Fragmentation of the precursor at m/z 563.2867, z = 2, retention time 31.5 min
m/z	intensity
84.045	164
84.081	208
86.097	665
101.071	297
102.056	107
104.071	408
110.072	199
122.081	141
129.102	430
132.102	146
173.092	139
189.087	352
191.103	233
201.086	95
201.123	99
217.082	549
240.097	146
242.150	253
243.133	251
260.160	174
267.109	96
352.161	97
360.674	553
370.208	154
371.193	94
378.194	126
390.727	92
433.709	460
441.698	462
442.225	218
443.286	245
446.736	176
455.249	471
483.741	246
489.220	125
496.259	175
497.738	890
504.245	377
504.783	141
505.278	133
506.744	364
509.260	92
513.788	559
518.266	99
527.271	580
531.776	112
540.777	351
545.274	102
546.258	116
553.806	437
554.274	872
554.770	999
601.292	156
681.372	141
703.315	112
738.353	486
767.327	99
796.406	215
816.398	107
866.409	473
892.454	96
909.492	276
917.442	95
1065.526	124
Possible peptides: {"SELDRHQQL": "99%"}
Precursor error: +1.3 ppm; Bonds covered: 7 of 8; Source protein: RWD domain-containing protein 2A (RWDD2A, Q9UIY3); Order not shown by the fragments: S1-E2
Assignments:
  132.102 y1
  260.160 y2
  681.372 y5
  796.406 y6
  909.492 y7
  455.249 y7^2+
  217.082 b2
  601.292 b5
  738.353 b6
  866.409 b7
  433.709 b7^2+
  497.738 b8^2+
  242.150 y2-H2O
  243.133 y2-NH3
  370.208 y3-H2O
  371.193 y3-NH3
  892.454 y7-NH3
  446.736 y7-NH3^2+
  360.674 b6-H2O^2+
  489.220 b8-NH3^2+
  189.087 a2
  554.770 precursor-NH3^2+
  84.045 immonium E-H2O
  86.097 immonium L/I
  101.071 immonium Q
  102.056 immonium E
  110.072 immonium H

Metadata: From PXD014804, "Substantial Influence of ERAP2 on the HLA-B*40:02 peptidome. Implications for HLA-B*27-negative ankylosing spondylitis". The sample was obtained from Homo sapiens. The sample: strain: HMy2.C1R transfected with HLA-B*40:02; material: B lymphoblastoid cells; extract: HLA class I-bound peptides (W6/32 immunoaffinity, acid elution). No protease was added before measurement. The spectra come from Q Exactive, and fragmentation was by HCD.